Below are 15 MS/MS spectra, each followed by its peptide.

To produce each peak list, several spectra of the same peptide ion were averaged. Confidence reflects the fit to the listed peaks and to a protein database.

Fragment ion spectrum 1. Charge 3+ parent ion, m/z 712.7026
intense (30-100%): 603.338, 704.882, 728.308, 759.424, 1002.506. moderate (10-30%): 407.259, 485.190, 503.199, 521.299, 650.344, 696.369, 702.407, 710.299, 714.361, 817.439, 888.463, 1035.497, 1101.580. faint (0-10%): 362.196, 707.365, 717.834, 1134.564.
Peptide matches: {"AQSSEPQPPLVNEGVGAITNK": "90%"}
Chemical formula: C91H150N26O33
Assigned peaks: 362.196 (y3) | 603.338 (y6) | 702.407 (y7) | 759.424 (y8) | 888.463 (y9) | 1002.506 (y10) | 1101.580 (y11) | 704.882 (y14(2+)) | 817.439 (y16(2+)) | 503.199 (b5) | 728.308 (b7) | 1035.497 (b10) | 1134.564 (b11) | 696.369 (y14-NH3(2+)) | 485.190 (b5-H2O) | 710.299 (b7-H2O) | 407.259 (PPLV internal) | 521.299 (PPLVN internal) | 650.344 (PPLVNE internal)

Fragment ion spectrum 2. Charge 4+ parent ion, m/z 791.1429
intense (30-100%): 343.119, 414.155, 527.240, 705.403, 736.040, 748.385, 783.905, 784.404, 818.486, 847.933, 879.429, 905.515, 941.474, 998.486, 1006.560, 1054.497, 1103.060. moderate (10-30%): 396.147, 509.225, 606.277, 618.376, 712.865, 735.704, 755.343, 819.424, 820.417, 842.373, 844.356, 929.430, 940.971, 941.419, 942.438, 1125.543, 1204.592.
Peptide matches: {"[Acetyl]-AGN[Deamidated]GAIVESDPLNWGAAAAELAGSHLDEVKR": "90%"}
Chemical formula: C136H213N39O48
Protein: Phenylalanine/tyrosine ammonia-lyase (PAL1, Q8VXG7)
Assigned peaks: 712.865 (y13(2+)) | 748.385 (y14(2+)) | 783.905 (y15(2+)) | 819.424 (y16(2+)) | 847.933 (y17(2+)) | 940.971 (y18(2+)) | 1103.060 (y21(2+)) | 735.704 (y21(3+)) | 343.119 (b4) | 414.155 (b5) | 527.240 (b6) | 755.343 (b8) | 842.373 (b9) | 396.147 (b5-H2O) | 509.225 (b6-H2O) | 1054.497 (prec(3+)) | 736.040 (y21(3+) M+1) | 784.404 (y15(2+) M+1)

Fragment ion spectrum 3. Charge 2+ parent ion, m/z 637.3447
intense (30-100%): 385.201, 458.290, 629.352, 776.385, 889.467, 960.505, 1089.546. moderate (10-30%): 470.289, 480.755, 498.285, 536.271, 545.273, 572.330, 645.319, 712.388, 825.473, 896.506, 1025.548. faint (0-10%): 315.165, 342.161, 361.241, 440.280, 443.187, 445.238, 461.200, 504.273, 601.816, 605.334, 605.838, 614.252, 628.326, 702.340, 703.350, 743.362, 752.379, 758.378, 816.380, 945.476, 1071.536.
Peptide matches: {"ALEALM[Oxidation]GNPTLK": "99%"}
Chemical formula: C55H96N14O18S
Assigned peaks: 361.241 (y3) | 458.290 (y4) | 572.330 (y5) | 629.352 (y6) | 776.385 (y7) | 889.467 (y8) | 445.238 (y8(2+)) | 960.505 (y9) | 480.755 (y9(2+)) | 1089.546 (y10) | 545.273 (y10(2+)) | 601.816 (y11(2+)) | 385.201 (b4) | 498.285 (b5) | 645.319 (b6) | 702.340 (b7) | 816.380 (b8) | 440.280 (y4-H2O) | 712.388 (y7-CH4SO) | 758.378 (y7-H2O) | 825.473 (y8-CH4SO) | 896.506 (y9-CH4SO) | 1025.548 (y10-CH4SO) | 1071.536 (y10-H2O) | 536.271 (y10-H2O(2+)) | 752.379 (b8-CH4SO) | 470.289 (a5) | 605.334 (prec-CH4SO(2+)) | 628.326 (prec-H2O(2+)) | 461.200 (EALM[Oxidation] internal) | 605.838 (prec-CH4SO(2+) M+1)

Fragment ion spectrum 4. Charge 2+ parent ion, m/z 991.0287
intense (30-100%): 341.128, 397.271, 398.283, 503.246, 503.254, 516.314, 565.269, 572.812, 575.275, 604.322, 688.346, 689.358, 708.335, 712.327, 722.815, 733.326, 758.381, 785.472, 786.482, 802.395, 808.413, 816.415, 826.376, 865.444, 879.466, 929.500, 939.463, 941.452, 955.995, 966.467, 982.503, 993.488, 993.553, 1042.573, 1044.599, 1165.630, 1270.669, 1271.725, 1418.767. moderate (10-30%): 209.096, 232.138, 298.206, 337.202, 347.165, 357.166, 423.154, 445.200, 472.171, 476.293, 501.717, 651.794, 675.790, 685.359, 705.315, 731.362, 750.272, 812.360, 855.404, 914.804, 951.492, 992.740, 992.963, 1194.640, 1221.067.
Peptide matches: {"AHQEVFNILLQLLDDGR": "99%"}
Chemical formula: C88H141N25O27
Assigned peaks: 232.138 (y2) | 347.165 (y3) | 575.275 (y5) | 816.415 (y7) | 929.500 (y8) | 1042.573 (y9) | 565.269 (b5) | 712.327 (b6) | 826.376 (b7) | 939.463 (b8) | 1165.630 (b10) | 982.503 (prec-NH3(2+))

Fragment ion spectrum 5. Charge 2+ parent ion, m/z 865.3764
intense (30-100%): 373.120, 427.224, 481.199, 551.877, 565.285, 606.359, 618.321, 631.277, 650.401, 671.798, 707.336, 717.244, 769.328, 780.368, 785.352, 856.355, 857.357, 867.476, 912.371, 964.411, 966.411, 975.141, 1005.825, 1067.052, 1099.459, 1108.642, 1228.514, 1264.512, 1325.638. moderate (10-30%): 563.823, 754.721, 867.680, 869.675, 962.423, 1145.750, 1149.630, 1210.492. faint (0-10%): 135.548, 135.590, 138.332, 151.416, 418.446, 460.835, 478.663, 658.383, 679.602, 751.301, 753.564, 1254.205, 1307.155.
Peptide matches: {"C[Carbamidomethyl]IDIEHVSNMC[Carbamidomethyl]HSK": "90%"}
Chemical formula: C69H112N22O24S3
Assigned peaks: 962.423 (y8) | 1099.459 (y9) | 1228.514 (y10) | 785.352 (y13(2+)) | 631.277 (b5) | 1210.492 (y10-H2O) | 856.355 (prec-H2O(2+))

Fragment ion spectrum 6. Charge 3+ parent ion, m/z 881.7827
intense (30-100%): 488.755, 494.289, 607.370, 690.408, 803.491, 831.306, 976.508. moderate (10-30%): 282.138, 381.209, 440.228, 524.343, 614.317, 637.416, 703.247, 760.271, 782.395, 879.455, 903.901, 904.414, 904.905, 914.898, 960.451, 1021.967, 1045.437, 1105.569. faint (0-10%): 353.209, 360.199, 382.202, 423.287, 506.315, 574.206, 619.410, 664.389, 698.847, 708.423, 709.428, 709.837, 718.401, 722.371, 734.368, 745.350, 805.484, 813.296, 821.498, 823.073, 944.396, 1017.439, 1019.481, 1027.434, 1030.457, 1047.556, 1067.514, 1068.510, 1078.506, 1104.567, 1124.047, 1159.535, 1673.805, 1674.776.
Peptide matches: {"[Acetyl]-AAPVLLTIPTM[Oxidation]DEEGAPPPAPASPSR": "90%"}
Chemical formula: C116H187N29O39S
Assigned peaks: 614.317 (y6) | 782.395 (y8) | 879.455 (y9) | 440.228 (y9(2+)) | 976.508 (y10) | 488.755 (y10(2+)) | 1047.556 (y11) | 1104.567 (y12) | 282.138 (b3) | 381.209 (b4) | 494.289 (b5) | 607.370 (b6) | 708.423 (b7) | 821.498 (b8) | 690.408 (b7-H2O) | 803.491 (b8-H2O) | 353.209 (a4) | 423.287 (PVLL internal) | 524.343 (PVLLT internal) | 637.416 (PVLLTI internal)

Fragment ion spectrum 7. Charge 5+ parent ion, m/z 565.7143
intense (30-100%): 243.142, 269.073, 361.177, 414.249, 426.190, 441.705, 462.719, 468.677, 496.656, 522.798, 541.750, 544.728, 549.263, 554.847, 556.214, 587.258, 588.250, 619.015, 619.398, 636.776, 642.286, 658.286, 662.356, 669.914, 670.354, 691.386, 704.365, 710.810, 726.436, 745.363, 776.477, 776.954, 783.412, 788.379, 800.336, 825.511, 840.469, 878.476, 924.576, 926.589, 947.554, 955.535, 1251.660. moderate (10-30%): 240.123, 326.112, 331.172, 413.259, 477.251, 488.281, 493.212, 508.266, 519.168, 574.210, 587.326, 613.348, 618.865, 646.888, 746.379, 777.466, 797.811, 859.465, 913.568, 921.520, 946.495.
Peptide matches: {"C[Carbamidomethyl]ALQNAASVAGMVLTTQAIVVEKPKPK": "90%"}
Chemical formula: C123H214N34O37S2
Assigned peaks: 726.436 (y6) | 825.511 (y7) | 413.259 (y7(2+)) | 924.576 (y8) | 554.847 (y10(2+)) | 618.865 (y11(2+)) | 776.477 (y14(2+)) | 955.535 (y18(2+)) | 587.258 (b5) | 658.286 (b6)

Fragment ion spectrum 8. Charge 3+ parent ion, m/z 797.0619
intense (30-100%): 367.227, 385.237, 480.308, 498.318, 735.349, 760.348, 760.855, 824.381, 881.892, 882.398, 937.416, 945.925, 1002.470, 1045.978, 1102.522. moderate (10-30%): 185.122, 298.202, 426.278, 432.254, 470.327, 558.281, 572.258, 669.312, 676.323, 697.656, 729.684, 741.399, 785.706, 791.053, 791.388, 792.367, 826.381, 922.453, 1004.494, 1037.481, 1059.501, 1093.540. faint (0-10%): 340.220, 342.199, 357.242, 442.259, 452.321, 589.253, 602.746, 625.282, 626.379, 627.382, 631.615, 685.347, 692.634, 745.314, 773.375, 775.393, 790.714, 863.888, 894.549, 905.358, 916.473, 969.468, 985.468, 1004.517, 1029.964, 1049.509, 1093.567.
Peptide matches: {"ALLSLQ[Deamidated]DGAPDTFHFVEDWVK": "99%"}
Chemical formula: C111H161N25O34
Assigned peaks: 432.254 (y3) | 676.323 (y5) | 775.393 (y6) | 922.453 (y7) | 1059.501 (y8) | 760.348 (y12(2+)) | 824.381 (y14(2+)) | 881.892 (y15(2+)) | 773.375 (y20(3+)) | 185.122 (b2) | 298.202 (b3) | 385.237 (b4) | 498.318 (b5) | 937.416 (y16-H2O(2+)) | 1037.481 (y18-H2O(2+)) | 367.227 (b4-H2O) | 480.308 (b5-H2O) | 357.242 (a4) | 470.327 (a5) | 791.053 (prec-H2O(3+)) | 791.388 (prec-NH3(3+)) | 745.314 (PDTFHF internal) | 760.855 (y12(2+) M+1) | 882.398 (y15(2+) M+1)

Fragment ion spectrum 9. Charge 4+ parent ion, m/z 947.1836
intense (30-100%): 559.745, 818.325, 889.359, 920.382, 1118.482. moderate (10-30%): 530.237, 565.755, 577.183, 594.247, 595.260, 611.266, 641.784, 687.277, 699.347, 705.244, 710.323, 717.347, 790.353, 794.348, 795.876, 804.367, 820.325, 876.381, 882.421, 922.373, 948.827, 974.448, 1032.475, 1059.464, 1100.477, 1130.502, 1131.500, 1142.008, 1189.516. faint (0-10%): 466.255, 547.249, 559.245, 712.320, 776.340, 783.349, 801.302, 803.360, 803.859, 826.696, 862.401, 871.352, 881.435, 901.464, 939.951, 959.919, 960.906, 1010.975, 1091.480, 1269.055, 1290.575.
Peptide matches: {"AEC[Carbamidomethyl]SEQLAGLATC[Carbamidomethyl]LTYVQEQATATAPTPDC[Carbamidomethyl]C[Carbamidomethyl]AGLK": "90%"}
Chemical formula: C156H253N43O58S4
Assigned peaks: 920.382 (y8) | 1118.482 (y10) | 559.745 (y10(2+)) | 1189.516 (y11) | 595.260 (y11(2+)) | 1290.575 (y12) | 959.919 (y18(2+)) | 577.183 (b5) | 705.244 (b6) | 818.325 (b7) | 889.359 (b8) | 1059.464 (b10) | 1130.502 (b11) | 1100.477 (y10-H2O) | 1269.055 (y23-H2O(2+)) | 801.302 (b7-NH3) | 871.352 (b8-H2O) | 1131.500 (b11 M+1)

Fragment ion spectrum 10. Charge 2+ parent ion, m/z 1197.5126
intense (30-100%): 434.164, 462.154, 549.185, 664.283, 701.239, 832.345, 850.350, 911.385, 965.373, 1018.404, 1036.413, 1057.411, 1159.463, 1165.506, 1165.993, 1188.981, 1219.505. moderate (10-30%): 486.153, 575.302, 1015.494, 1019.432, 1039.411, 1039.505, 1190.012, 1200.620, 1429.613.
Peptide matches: {"C[Carbamidomethyl]SDVSSTIDASLTM[Oxidation]VM[Oxidation]GDDMVK": "85%"}
Chemical formula: C94H160N24O40S4
Protein: Glyceraldehyde-3-phosphate dehydrogenase A, chloroplastic (GAPA, P09315)
Assigned peaks: 664.283 (y6) | 1057.411 (y9) | 1429.613 (y13) | 462.154 (b4) | 549.185 (b5) | 850.350 (b8) | 965.373 (b9) | 1036.413 (b10) | 1039.411 (y9-H2O) | 832.345 (b8-H2O) | 1018.404 (b10-H2O) | 434.164 (a4) | 1165.506 (prec-CH4SO(2+)) | 1188.981 (prec-NH3(2+)) | 1165.993 (prec-CH4SO(2+) M+1)

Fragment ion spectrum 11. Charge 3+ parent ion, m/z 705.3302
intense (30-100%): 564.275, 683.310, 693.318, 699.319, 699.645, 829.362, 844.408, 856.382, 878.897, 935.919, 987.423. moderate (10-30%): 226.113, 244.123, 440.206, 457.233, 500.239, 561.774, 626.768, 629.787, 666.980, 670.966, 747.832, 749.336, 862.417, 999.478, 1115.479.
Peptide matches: {"DKNVYEIHQMYEGGFQR": "99%"}
Chemical formula: C93H136N26O29S
Assigned peaks: 564.275 (y5) | 693.318 (y6) | 856.382 (y7) | 987.423 (y8) | 1115.479 (y9) | 626.768 (y10(2+)) | 683.310 (y11(2+)) | 747.832 (y12(2+)) | 829.362 (y13(2+)) | 878.897 (y14(2+)) | 935.919 (y15(2+)) | 666.980 (y16(3+)) | 244.123 (b2) | 457.233 (b4) | 749.336 (b6) | 862.417 (b7) | 999.478 (b8) | 500.239 (b8(2+)) | 629.787 (b10(2+)) | 226.113 (b2-H2O) | 440.206 (b4-NH3) | 844.408 (b7-H2O) | 699.319 (prec-H2O(3+)) | 699.645 (prec-NH3(3+))

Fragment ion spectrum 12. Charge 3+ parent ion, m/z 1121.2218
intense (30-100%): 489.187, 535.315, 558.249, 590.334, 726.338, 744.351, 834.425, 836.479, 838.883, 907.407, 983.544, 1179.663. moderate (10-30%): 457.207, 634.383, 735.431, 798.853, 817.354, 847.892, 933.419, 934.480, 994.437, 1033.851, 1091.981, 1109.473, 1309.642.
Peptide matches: {"DMPLTSVYSDGSLQTVSTDGQPVFTTVLQFK": "90%"}
Chemical formula: C149H233N35O51S
Assigned peaks: 535.315 (y4) | 634.383 (y5) | 735.431 (y6) | 836.479 (y7) | 983.544 (y8) | 1179.663 (y10) | 590.334 (y10(2+)) | 834.425 (y15(2+)) | 934.480 (y17(2+)) | 1309.642 (y24(2+)) | 457.207 (b4) | 558.249 (b5) | 744.351 (b7) | 907.407 (b8) | 994.437 (b9) | 1109.473 (b10) | 726.338 (b7-H2O)

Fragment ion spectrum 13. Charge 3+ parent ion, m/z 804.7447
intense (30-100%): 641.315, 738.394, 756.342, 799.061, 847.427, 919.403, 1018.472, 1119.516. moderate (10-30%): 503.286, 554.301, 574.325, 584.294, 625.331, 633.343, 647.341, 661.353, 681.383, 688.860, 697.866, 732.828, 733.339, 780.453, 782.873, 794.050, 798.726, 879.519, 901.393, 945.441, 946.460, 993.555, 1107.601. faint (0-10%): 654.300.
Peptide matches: {"APIGIGATVVNNWTVYDGPGPN[Deamidated]AK": "90%"}
Chemical formula: C109H166N28O34
Assigned peaks: 584.294 (y6) | 641.315 (y7) | 756.342 (y8) | 919.403 (y9) | 1018.472 (y10) | 1119.516 (y11) | 681.383 (b8) | 780.453 (b9) | 879.519 (b10) | 993.555 (b11) | 1107.601 (b12) | 901.393 (y9-H2O) | 798.726 (prec-H2O(3+)) | 799.061 (prec-NH3(3+))

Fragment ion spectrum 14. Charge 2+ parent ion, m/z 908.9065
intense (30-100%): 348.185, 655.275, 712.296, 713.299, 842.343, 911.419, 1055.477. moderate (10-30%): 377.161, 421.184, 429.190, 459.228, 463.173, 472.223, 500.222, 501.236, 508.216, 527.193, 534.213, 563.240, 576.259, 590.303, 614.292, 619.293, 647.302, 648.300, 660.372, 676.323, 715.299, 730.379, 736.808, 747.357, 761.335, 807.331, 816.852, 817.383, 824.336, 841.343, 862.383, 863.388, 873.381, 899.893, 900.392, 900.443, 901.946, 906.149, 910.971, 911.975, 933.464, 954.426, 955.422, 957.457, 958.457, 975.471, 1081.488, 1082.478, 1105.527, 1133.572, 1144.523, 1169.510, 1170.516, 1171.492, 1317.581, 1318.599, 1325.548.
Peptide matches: {"ALEDAFN[Deamidated]TLEGFSC[Carbamidomethyl]NK": "98%"}
Chemical formula: C78H117N19O29S
Assigned peaks: 421.184 (y3) | 508.216 (y4) | 655.275 (y5) | 712.296 (y6) | 841.343 (y7) | 954.426 (y8) | 1055.477 (y9) | 1170.516 (y10) | 1317.581 (y11) | 816.852 (y14(2+)) | 873.381 (y15(2+)) | 429.190 (b4) | 500.222 (b5) | 647.302 (b6) | 863.388 (b8) | 1105.527 (b10) | 824.336 (y7-NH3) | 958.457 (b9-H2O) | 1144.523 (b11-H2O) | 899.893 (prec-H2O(2+)) | 900.392 (prec-NH3(2+)) | 463.173 (EDAF internal) | 955.422 (y8 M+1) | 1318.599 (y11 M+1)

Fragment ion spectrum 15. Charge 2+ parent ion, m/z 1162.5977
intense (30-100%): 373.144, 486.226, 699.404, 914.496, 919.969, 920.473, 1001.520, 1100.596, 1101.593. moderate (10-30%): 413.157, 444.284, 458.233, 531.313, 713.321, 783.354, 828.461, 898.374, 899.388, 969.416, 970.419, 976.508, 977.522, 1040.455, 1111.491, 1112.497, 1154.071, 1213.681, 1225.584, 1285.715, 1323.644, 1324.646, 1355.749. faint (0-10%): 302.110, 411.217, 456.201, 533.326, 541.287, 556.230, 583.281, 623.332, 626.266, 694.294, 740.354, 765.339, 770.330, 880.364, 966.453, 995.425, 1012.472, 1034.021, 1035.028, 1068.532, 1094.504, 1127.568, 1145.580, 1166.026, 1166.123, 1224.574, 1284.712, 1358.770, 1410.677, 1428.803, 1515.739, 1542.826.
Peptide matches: {"AWDLPEAN[Deamidated]AAALVSSQPASGIVR": "99%"}
Chemical formula: C102H162N28O34
Assigned peaks: 444.284 (y4) | 531.313 (y5) | 699.404 (y7) | 914.496 (y9) | 1001.520 (y10) | 1100.596 (y11) | 1213.681 (y12) | 1284.712 (y13) | 1355.749 (y14) | 919.969 (y19(2+)) | 976.508 (y20(2+)) | 1034.021 (y21(2+)) | 373.144 (b3) | 486.226 (b4) | 583.281 (b5) | 783.354 (b7) | 898.374 (b8) | 969.416 (b9) | 1040.455 (b10) | 1111.491 (b11) | 1224.574 (b12) | 1323.644 (b13) | 1410.677 (b14) | 765.339 (b7-H2O) | 880.364 (b8-H2O) | 458.233 (a4) | 1012.472 (a10) | 1154.071 (prec-NH3(2+)) | 302.110 (WD internal) | 411.217 (LPEA internal) | 413.157 (PEAN[Deamidated] internal) | 899.388 (b8 M+1) | 920.473 (y19(2+) M+1) | 1101.593 (y11 M+1) | 1112.497 (b11 M+1) | 1324.646 (b13 M+1)

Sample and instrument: The sample analysed here came from Zea mays. Frag. method: CID.